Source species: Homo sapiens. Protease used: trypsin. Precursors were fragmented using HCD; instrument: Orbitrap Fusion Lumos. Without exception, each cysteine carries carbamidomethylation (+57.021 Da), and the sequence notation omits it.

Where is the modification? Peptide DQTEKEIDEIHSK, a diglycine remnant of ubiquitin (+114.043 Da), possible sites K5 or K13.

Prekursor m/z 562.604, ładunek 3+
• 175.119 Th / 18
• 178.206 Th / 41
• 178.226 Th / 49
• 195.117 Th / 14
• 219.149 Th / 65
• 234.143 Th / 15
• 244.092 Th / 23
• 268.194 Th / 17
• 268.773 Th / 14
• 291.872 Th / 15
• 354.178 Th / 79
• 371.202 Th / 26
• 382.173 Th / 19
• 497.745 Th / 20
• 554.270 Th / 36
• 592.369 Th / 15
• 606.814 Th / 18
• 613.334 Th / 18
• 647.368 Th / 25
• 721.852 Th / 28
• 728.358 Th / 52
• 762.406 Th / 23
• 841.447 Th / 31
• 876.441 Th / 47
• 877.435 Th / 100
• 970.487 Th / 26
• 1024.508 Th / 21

K5 carries the modification: DQTEK(gg)EIDEIHSK. The ions y6 at 728.358, y7 at 841.447 and y8 at 970.487 fit K5 and not K13.

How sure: 99%
Interpreted peaks: 234.143: y2, 244.092: b2, 354.178: y3-NH3, 371.202: y3, 606.814: y9++, 613.334: y5, 721.852: y11++, 728.358: y6, 841.447: y7, 970.487: y8